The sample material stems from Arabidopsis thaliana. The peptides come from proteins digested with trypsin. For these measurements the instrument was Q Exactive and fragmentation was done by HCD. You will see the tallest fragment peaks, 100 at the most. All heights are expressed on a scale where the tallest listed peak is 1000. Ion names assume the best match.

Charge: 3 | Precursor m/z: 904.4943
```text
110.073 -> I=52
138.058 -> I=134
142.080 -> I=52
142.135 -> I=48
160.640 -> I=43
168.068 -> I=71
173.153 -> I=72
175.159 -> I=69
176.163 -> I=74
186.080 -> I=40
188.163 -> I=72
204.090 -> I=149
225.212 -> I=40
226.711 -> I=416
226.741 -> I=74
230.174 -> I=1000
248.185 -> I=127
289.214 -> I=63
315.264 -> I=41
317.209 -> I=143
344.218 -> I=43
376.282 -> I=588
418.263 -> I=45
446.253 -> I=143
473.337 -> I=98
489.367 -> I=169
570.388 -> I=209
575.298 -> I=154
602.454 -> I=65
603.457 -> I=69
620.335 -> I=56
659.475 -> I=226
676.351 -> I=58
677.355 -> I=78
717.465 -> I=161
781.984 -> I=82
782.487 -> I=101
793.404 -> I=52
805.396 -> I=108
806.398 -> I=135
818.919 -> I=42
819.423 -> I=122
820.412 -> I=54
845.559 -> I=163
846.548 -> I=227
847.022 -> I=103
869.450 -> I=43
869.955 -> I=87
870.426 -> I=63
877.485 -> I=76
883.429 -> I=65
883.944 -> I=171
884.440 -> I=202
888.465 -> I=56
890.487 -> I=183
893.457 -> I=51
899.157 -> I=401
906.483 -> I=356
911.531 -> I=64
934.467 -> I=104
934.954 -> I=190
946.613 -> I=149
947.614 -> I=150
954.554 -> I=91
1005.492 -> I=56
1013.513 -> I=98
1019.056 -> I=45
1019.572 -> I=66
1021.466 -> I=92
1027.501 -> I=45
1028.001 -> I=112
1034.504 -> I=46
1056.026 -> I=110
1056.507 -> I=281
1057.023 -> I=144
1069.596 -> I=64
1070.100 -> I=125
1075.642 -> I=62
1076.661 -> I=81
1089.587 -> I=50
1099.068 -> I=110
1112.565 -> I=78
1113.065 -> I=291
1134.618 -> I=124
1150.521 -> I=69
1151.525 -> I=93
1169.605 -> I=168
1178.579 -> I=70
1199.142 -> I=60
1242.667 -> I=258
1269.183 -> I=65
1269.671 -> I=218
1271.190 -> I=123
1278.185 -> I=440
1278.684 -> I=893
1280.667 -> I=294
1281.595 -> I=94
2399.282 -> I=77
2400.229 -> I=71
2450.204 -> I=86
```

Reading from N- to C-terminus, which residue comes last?
That is lysine (K).

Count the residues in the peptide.
17 amino acid residues.

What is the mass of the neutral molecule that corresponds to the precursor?
The neutral mass is 2710.461 Da, from (m/z − 1.00728) × 3.

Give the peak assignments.
230.17 -> intact tag, 289.21 -> a1+, 317.21 -> b1+, 376.28 -> y1+, 418.26 -> a2+, 446.25 -> b2+, 489.37 -> y2+, 575.30 -> b3+, 602.45 -> y3+, 659.48 -> y4+, 676.35 -> b4+, 805.40 -> b5+, 818.92 -> b10++, 845.56 -> y5+, 883.43 -> b11++, 946.61 -> y6+, 947.61 -> y6+ iso1, 1021.47 -> b7+, 1075.64 -> y7+, 1076.66 -> y7+ iso1, 1150.52 -> b8+, 1151.53 -> b8+ iso1

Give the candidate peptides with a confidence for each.
1. (tmt)-SEETESEEEK(tmt)ETWGLLK(tmt) | secure, 99%

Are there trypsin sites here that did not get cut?
1, C-terminal to K10.

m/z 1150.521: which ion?
That's b8+ at m/z 1150.521, in other words the first 8 residues (SEETESEE), charge 1+.

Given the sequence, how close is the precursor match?
The error is +16.7 ppm, given a calculated m/z of 904.4792.

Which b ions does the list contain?
b1, b2, b3, b4, b5, b7, b8, b10 and b11.